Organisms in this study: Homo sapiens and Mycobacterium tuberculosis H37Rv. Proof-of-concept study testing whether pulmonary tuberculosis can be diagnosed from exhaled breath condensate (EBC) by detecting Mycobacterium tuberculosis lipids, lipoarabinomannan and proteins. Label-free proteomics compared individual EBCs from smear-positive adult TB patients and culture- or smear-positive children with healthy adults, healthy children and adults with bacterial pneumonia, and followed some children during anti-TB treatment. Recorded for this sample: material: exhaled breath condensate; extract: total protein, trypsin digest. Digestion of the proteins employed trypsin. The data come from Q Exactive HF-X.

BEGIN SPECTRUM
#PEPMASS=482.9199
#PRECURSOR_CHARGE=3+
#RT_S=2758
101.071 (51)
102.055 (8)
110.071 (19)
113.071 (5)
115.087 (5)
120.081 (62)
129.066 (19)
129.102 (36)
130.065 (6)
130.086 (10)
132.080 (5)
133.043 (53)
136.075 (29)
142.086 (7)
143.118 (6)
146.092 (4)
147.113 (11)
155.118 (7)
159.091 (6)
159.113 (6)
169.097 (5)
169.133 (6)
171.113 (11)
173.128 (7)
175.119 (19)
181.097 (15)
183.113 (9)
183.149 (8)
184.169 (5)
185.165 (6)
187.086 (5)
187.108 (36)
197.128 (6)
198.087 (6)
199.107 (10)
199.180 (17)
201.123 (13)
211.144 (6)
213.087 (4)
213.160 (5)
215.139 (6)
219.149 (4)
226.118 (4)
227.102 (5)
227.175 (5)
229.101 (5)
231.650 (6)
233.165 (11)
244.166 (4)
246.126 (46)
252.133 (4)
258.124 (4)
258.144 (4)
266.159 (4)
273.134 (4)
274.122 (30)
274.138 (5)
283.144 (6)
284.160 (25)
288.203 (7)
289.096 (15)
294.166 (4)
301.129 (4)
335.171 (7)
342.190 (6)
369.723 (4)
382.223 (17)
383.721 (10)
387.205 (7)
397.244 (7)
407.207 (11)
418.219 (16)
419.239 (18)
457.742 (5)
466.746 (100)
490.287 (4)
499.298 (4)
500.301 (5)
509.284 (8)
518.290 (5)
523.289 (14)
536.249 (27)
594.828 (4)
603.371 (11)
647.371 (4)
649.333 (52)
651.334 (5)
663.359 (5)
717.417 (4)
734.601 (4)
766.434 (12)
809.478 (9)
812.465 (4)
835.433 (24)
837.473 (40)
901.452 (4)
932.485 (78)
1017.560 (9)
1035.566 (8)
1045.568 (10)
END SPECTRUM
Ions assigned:
y7^2 466.746
y7 932.485
Imm-C(cam) 133.043
y5 649.333
a2 101.071
y4 536.249
y6 835.433
b2 129.066
y1 175.119
y6^2 418.219
b3 289.096
y8^2 523.289
y3 407.207
y8 1045.568
Imm-E 102.055
int(C[+57.0215]LL) 387.205
int(LPK[+58.0055]) 397.244
y7-18^2 457.742
y10-17^2 651.334
Likeliest peptide: GAC[+57.0215]LLPK[+58.0055]IETMR - 75%